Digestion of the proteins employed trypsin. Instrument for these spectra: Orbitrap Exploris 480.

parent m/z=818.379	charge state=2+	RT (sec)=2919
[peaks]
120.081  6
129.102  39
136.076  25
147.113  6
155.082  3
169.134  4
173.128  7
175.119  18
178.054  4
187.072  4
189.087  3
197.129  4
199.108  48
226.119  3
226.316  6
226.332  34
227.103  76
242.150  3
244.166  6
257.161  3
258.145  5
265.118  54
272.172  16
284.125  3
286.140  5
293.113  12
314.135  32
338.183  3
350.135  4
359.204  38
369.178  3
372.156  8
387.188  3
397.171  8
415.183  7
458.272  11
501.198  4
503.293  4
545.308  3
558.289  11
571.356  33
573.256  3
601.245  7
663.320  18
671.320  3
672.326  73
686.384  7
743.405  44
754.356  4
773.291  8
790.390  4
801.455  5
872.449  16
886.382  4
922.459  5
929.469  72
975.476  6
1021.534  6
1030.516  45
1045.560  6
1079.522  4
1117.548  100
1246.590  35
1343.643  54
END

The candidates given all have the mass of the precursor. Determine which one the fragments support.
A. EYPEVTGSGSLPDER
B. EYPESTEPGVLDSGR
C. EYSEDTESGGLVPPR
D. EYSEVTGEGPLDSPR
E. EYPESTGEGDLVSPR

EYPESTGEGDLVSPR (E).

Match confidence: firm, 99%
What each peak is: 1117.548 [y11+] | 227.103 [PE internal] | 672.326 [y13++] | 929.469 [y9+] | 1343.643 [y13+] | 265.118 [a2+] | 199.108 [PE-CO internal] | 1030.516 [y10+] | 743.405 [y7+] | 359.204 [y3+] | 1246.590 [y12+] | 571.356 [y5+] | 314.135 [PES internal] | 136.076 [immonium Y] | 663.320 [y13-H2O++] | 175.119 [y1+] | 272.172 [y2+] | 872.449 [y8+] | 293.113 [b2+] | 458.272 [y4+] | 372.156 [b3-H2O+] | 601.245 [PESTGE internal] | 415.183 [PEST internal] | 686.384 [y6+] | 286.140 [GDL internal] | 501.198 [b4-H2O+] | 187.072 [GE internal] | 189.087 [ST internal]